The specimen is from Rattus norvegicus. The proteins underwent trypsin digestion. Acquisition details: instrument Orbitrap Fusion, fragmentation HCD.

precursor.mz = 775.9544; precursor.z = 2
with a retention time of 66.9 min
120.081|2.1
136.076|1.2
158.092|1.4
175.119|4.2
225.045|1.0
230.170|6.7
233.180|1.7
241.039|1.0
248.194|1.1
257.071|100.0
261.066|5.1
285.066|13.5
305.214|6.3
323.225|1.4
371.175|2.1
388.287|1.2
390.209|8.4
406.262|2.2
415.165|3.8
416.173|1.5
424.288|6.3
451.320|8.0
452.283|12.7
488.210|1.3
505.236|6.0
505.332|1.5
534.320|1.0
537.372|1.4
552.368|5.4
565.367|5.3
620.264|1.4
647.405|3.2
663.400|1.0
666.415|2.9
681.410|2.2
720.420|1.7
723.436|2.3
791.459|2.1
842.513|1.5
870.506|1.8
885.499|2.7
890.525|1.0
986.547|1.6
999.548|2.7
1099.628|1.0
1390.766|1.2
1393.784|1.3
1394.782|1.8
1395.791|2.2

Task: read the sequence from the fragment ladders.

For the precursor at m/z 775.9544 in charge state 2+, the neutral mass is 1549.894 Da.

y-ion series, C-terminus onward, starting at 19.018 (water plus a proton):
y1 451.320: +432.302 = K(+304.21)
y2 552.368: +101.048 = T
y3 681.410: +129.042 = E
y5 885.499: +204.089 = possibly F + G
y6 986.547: +101.048 = T
y7 1099.628: +113.081 = L/I
From the final y ion to the full peptide (MH+): 451.27 = F with the terminal +304.21

Beginning at a proton (1.007), read the b ions from the N-terminus:
b1 452.283: +451.276 = F with the terminal +304.21
b2 565.367: +113.084 = L/I
b3 666.415: +101.048 = T
b4 723.436: +57.021 = G
b5 870.506: +147.070 = F
b6 999.548: +129.042 = E
Remainder from the last b ion to MH+ minus water: 533.34 = possibly K(+304.21) + T

The matching sequence is (tmtpro)-FLTGFETK(tmtpro), which has a calculated mass of 1549.900 Da. The steps do not tell L from I, so the letters chosen there are not shown by the ladders.

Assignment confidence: 0.99
Peak assignments: y1 +K(tmtpro) at 451.320 | y2 +T at 552.368 | y3 +E at 681.410 | y5 +GF at 885.499 | y6 +T at 986.547 | y7 +L at 1099.628 | b1 +(tmtpro)-F at 452.283 | b2 +L at 565.367 | b3 +T at 666.415 | b4 +G at 723.436 | b5 +F at 870.506 | b6 +E at 999.548 | y3-18 at 663.400 | a1 at 424.288 | a2 at 537.372 | a5 at 842.513 | F immonium at 120.081 | cleaved tag at 305.214